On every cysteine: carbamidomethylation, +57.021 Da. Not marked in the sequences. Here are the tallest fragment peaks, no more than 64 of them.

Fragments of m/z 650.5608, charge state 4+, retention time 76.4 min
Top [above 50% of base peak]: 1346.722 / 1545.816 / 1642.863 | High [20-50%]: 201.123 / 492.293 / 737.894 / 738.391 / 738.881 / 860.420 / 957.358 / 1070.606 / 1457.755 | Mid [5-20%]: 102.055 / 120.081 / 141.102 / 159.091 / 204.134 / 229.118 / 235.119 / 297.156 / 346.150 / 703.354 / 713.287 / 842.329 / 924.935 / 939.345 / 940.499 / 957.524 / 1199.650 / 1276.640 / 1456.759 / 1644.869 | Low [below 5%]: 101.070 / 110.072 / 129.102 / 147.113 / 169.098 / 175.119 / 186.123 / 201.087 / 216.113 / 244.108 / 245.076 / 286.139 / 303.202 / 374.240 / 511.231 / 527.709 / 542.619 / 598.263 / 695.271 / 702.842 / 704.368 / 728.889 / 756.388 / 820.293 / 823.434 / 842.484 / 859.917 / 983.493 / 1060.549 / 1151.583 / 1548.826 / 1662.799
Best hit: HPEFSDEDPAQFELPRPDIGFR [0.99]
PTMs: none | Theoretical neutral mass: 2598.2139 Da | Precursor mass error: +0.1 ppm | Intensity explained: 74% | Cleavages seen: 15 of 21 | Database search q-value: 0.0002 | Source protein: Dynein heavy chain at 62B (Dhc62B, Q7KVA7) | Position in protein: 142-163 | Measured neutral mass: 2598.214 Da | Residues whose order the peaks leave open: H1-P2, E3-F4, P15-R16, P17-D18, I19-F21
Fragment annotation: 175.119: y1 | 492.293: y4 | 704.368: y6 | 957.524: y8 | 1070.606: y9 | 1199.650: y10 | 1346.722: y11 | 737.894: y12++ | 1545.816: y13 | 1642.863: y14 | 235.119: b2 | 511.231: b4 | 598.263: b5 | 713.287: b6 | 842.329: b7 | 957.358: b8 | 527.709: b9++ | 940.499: y8-NH3 | 1456.759: y12-H2O | 1457.755: y12-NH3 | 728.889: y12-H2O++ | 346.150: b3-H2O | 695.271: b6-H2O | 939.345: b8-H2O | 141.102: internal PA-CO | 169.098: internal PA | 245.076: internal DE | 297.156: internal PAQ | 101.070: imm. Q | 102.055: imm. E | 110.072: imm. H | 120.081: imm. F | 738.391: y12++ isotope
Probable co-eluting peptide: VEGWAESQSMHAFLAVGK (3+, m/z 649.65): 147.113: y1 | 204.134: y2 | 229.118: b2 | 286.139: b3 | 303.202: y3 | 374.240: y4 | 842.484: y8

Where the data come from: In terms of species, the sample is from Drosophila melanogaster. Sample conditions: strain: w1118; material: sperm from seminal vesicles; time: 7 days old; medium: cornmeal medium. The protein sample was treated with trypsin for digestion. Measurements were performed with Q Exactive as the instrument.